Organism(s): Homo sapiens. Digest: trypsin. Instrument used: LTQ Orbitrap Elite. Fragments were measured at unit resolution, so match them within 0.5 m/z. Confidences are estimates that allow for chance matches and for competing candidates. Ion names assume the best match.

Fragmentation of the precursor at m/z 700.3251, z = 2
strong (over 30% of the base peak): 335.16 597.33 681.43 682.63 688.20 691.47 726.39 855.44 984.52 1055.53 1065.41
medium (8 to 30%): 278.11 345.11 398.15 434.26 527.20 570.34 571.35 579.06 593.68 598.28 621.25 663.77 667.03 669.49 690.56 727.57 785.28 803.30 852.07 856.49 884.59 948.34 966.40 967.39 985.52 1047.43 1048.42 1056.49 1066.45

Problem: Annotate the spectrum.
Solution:
278.11: y2 +PR(+6)
335.16: y3 +G
434.26: y4 +V
597.33: y5 +Y
726.39: y6 +E
855.44: y7 +E
984.52: y8 +E
1055.53: y9 +A
621.25: y11^2 +GE
345.11: b4
803.30: b8
966.40: b9 +Y
1065.41: b10 +V
398.15: b5-H2O
527.20: b6-H2O
785.28: b8-H2O
948.34: b9-H2O
1047.43: b10-H2O
691.47: p-H2O^2
598.28: y5 isotope
727.57: y6 isotope
856.49: y7 isotope
967.39: b9 isotope
985.52: y8 isotope
1048.42: b10-H2O isotope
1056.49: y9 isotope
1066.45: b10 isotope

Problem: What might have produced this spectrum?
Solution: GTGEAEEEYVGPR(+6) - 0.99

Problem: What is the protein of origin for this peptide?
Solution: Bystin (BYSL, Q13895), residues 41 to 53.

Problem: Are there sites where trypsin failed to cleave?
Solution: Missed cleavages: none.

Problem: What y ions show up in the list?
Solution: y2, y3, y4, y5, y6, y7, y8, y9 and y11.

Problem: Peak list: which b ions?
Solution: b4, b8, b9 and b10.